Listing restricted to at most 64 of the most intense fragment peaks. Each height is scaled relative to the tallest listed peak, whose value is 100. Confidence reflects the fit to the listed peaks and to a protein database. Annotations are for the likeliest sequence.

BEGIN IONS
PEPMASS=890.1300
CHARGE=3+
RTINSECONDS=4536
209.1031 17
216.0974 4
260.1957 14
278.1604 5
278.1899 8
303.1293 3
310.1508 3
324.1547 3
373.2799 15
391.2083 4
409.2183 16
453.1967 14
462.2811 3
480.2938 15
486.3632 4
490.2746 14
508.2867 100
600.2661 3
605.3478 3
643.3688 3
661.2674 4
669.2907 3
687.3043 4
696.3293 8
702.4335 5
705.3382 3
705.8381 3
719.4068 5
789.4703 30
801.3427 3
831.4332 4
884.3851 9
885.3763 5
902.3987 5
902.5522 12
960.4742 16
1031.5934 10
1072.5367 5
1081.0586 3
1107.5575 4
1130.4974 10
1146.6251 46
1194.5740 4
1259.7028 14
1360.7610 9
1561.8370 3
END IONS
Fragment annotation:
209.1031  b(2)
216.0974  internal NT
260.1957  y(2)
303.1293  internal SNT
310.1508  b(3)
324.1547  internal PPE
373.2799  y(3)
391.2083  b(4)-H2O
409.2183  b(4)
453.1967  internal PPEE
480.2938  a(5)
486.3632  y(4)
490.2746  b(5)-H2O
508.2867  b(5)
600.2661  internal PPEEF
605.3478  b(6)
696.3293  b(13)-H2O^2
702.4335  y(6)
705.3382  b(13)^2
705.8381  b(13)^2 13C
789.4703  y(7)
831.4332  b(8)
902.5522  y(8)
960.4742  b(9)
1031.5934  y(9)
1072.5367  y(19)-NH3^2
1081.0586  y(19)^2
1107.5575  b(10)
1146.6251  y(10)
1194.5740  b(11)
1259.7028  y(11)
1360.7610  y(12)
1561.8370  y(14)
Possible identities:
1. HATVVPPEEFSNTIDELSTDIILK, 99%
Chemical formula: C119H190N28O41
Mass error: +1.4 ppm
Explained intensity: 86%
Bonds covered: 19 of 23
Source protein: Mediator of RNA polymerase II transcription subunit 21 (SRB7, P47822)
Residues: 46-69
Order not fixed by the main ion series: H1-A2, P7-E8, T19-D20, L23-K24

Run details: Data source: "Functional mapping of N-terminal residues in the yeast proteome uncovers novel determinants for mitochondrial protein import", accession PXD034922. Sample from Saccharomyces cerevisiae. Sample details: strain: BY4741; material: cells; genotype: NAT3-protein A tagged; treatment: bait Nat3p (NatB); extract: IgG affinity purification of translating ribosomes (sel-TRAP). enzyme=trypsin. Instrument = Q Exactive; fragmentation = HCD.